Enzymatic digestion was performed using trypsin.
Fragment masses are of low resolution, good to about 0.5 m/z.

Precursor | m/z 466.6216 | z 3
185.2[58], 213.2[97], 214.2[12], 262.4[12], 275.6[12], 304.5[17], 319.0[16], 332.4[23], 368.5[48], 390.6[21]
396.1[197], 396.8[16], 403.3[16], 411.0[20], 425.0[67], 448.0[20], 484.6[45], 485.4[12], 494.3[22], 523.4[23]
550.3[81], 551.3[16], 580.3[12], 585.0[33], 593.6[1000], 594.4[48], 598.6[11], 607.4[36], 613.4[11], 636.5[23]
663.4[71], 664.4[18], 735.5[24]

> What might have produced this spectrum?
LVPIAIQLFQQK
Certainty: confident

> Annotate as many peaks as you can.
{"a(2)": 185.2, "b(2)": 213.2, "y(5)++": 332.4, "b(7)++": 368.5, "y(6)++": 396.1, "b(8)++": 425.0, "b(5)": 494.3, "y(4)": 550.3, "y(4) isotope": 551.3, "y(10)++": 593.6, "b(6)": 607.4, "y(5)": 663.4, "y(5) isotope": 664.4, "b(7)": 735.5}